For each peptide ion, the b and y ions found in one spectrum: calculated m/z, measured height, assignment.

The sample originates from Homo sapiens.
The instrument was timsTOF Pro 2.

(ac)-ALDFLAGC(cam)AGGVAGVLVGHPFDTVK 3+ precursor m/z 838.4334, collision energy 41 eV
342.17 33 b3
347.23 29 y3
462.26 44 y4
489.23 100 b4
602.32 42 b5
673.36 32 b6
706.38 16 y6
748.42 16 y15²⁺
776.93 25 y16²⁺
892.46 31 y18²⁺
900.46 32 y8
920.97 28 y19²⁺
956.49 17 y20²⁺
999.53 19 y9
1013.03 14 y21²⁺
1112.61 7 y10
1144.08 23 y23²⁺
1268.70 16 y12
1339.74 34 y13
1552.85 27 y16

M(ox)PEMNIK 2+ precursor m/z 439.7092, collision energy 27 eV
245.10 85 b2
260.20 69 y2
374.14 80 b3
374.24 78 y3
505.18 100 b4
505.28 100 y4
619.22 75 b5
634.32 95 y5
731.38 95 y6

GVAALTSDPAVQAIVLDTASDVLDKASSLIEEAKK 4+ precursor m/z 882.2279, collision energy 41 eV
275.21 100 y2
299.17 55 b4
412.26 41 b5
459.27 39 y8²⁺
475.29 69 y4
513.30 58 b6
812.41 55 b9
883.45 96 b10
917.53 28 y8
953.01 49 y18²⁺
1004.56 48 y9
1010.53 58 y19²⁺
1067.07 68 y20²⁺
1116.60 38 y21²⁺
1173.14 49 y22²⁺
1203.69 20 y11
1208.66 34 y23²⁺
1272.69 14 y24²⁺
1406.27 15 y27²⁺
1530.87 15 y14

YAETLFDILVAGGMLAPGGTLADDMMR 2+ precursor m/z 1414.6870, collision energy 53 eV
1163.52 19 y11
1165.61 42 b10
1592.72 100 y16
1594.82 19 b15
1665.86 77 b16

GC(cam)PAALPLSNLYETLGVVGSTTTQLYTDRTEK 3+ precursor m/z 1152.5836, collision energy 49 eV
218.06 41 b2
457.19 100 b5
570.27 94 b6
678.34 23 y11²⁺
912.44 8 y7
1181.59 9 y21²⁺
1238.13 9 y22²⁺
1338.67 8 y24²⁺
1443.74 45 y26²⁺
1500.28 29 y27²⁺
1535.80 32 y28²⁺
1619.85 18 y30²⁺

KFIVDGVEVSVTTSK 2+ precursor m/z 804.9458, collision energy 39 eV
335.19 22 y3
389.25 76 b3
436.24 43 y4
488.32 78 b4
535.31 57 y5
603.35 100 b5
622.34 65 y6
660.37 11 b6
721.41 29 y7
759.44 28 b7
850.45 36 y8
888.48 49 b8
949.52 60 y9
987.55 43 b9
1006.54 11 y10
1074.58 22 b10
1121.57 28 y11
1173.65 11 b11
1220.64 26 y12
1333.72 11 y13
1480.79 12 y14

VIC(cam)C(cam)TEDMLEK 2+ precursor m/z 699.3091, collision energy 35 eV
213.16 55 b2
276.16 42 y2
373.19 54 b3
389.24 100 y3
520.28 54 y4
634.27 9 b5
635.31 20 y5
764.35 8 y6
865.40 34 y7
878.34 21 b7
1009.38 16 b8
1025.43 61 y8
1185.46 89 y9

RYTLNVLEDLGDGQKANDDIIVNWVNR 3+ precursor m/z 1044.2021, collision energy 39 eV
574.31 76 y4
688.35 30 y5
787.42 100 y6
957.48 22 y17²⁺
1002.00 19 b18²⁺
1104.57 20 b9
1128.62 52 y9
1172.59 19 b21²⁺
1389.70 59 b12
1556.82 41 y13

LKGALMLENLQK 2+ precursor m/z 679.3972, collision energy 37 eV
242.19 12 b2
275.17 56 y2
299.21 69 b3
370.24 71 b4
388.26 69 y3
483.33 36 b5
502.30 82 y4
614.37 100 b6
631.34 81 y5
727.45 34 b7
744.43 28 y6
875.47 69 y7
970.54 82 b9
988.55 66 y8
1059.59 46 y9
1083.62 56 b10
1116.61 91 y10
1211.68 12 b11
1244.70 53 y11

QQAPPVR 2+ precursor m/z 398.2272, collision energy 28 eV
175.12 12 y1
274.19 77 y2
371.24 100 y3
468.29 91 y4
539.33 79 y5
667.39 60 y6